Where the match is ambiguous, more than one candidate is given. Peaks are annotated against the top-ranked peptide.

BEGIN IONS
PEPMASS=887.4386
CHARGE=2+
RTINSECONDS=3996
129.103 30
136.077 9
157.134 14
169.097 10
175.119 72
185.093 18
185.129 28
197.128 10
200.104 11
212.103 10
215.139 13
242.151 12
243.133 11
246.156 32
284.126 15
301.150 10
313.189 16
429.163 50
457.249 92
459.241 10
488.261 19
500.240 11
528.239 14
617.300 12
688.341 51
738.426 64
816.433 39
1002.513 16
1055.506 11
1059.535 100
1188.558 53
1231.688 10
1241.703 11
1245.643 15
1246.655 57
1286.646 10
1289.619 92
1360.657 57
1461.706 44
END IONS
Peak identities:
- 175.119: y1
- 488.261: y4
- 617.300: y5
- 688.341: y6
- 816.433: y7
- 1002.513: y8
- 1059.535: y9
- 1188.558: y10
- 1289.619: y11
- 1360.657: y12
- 1461.706: y13
- 185.129: b2
- 313.189: b3
- 1286.646: b12
- 157.134: a2
- 200.104: internal-AQ
- 301.150: internal-AQT
Rank 1: IAQTATEGWKAENAQR
Confidence: 0.90
Molecular formula: C75H120N24O26; Precursor error: -10.1 ppm; Share of listed intensity explained: 55%; Bonds covered: 12 of 15; Neutral mass: 1772.863 Da; Cleavage: one end was not made by the enzyme; Residues whose order the peaks leave open: I1-A2, N13-Q15

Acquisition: Organism: Microbacterium sp. Sample details: strain: HG3. Enzyme: trypsin. MS instrument: Q Exactive HF.